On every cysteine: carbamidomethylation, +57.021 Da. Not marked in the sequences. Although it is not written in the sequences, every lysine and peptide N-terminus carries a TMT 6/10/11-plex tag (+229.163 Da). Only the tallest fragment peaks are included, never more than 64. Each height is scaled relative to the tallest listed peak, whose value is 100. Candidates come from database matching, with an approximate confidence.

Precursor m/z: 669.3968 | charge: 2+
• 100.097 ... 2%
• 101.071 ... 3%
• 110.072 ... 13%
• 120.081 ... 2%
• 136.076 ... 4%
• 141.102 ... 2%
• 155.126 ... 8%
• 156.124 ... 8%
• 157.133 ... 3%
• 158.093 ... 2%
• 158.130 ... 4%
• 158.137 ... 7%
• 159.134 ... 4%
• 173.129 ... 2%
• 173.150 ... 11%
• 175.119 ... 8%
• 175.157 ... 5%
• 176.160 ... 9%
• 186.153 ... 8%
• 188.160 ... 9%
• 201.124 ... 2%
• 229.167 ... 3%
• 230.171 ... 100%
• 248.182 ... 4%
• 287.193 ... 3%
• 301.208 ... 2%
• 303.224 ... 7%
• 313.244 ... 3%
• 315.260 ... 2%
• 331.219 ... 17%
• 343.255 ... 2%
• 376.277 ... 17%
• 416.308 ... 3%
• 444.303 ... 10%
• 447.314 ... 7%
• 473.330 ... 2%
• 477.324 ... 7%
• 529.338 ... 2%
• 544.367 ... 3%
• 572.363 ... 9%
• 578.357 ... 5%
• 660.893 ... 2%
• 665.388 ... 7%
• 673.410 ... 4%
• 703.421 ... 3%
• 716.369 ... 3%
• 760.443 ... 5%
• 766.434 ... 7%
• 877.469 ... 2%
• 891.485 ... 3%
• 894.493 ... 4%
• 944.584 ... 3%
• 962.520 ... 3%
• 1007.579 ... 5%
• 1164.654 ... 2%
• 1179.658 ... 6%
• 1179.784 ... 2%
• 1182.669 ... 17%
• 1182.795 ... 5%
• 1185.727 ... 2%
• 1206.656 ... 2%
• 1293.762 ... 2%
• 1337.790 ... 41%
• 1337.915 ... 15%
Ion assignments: 376.277 y1 +K, 447.314 y2 +A, 578.357 y3 +M, 665.388 y4 +S, 766.434 y5 +T, 894.493 y6 +Q, 1007.579 y7 +L, 331.219 b1 +T, 444.303 b2 +L, 572.363 b3 +Q, 673.410 b4 +T, 760.443 b5 +S, 891.485 b6 +M, 962.520 b7 +A, 877.469 y6-NH3, 303.224 a1, 416.308 a2, 544.367 a3, 1337.790 precursor, 101.071 imm Q, 230.171 cleaved tag
Rank 1: TLQTSMAK
ID confidence: confident
Not ruled out: nothing close
Modifications: only the fixed ones
Chemical formula: C52[13C]8H106N12[15N]2O17S
Calculated monoisotopic mass: 1336.7790 Da
Precursor error: +0.0 ppm
Intensity explained: 56%
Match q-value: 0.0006
Protein match: Coiled-coil domain-containing protein 14 (CCDC14, Q49A88)
Position in protein: 642-649
Organism: Homo sapiens
Residues whose order the peaks leave open: none

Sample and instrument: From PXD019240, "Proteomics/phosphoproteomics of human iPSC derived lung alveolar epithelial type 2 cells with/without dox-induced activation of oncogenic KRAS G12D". Organism(s): Homo sapiens. Sample conditions: strain: iPSC line with NKX2-1 GFP and SFTPC tdTomato reporters; material: iPSC-derived alveolar epithelial type 2 cells; genotype: doxycycline-inducible KRAS G12D in AAVS1; extract: whole proteome; tmt mix: doxycycline vs vehicle. The sample was digested using trypsin. The measurements were made on Q Exactive HF-X. Multiply charged fragments may be listed at their singly charged m/z, since the data were charge-deconvoluted.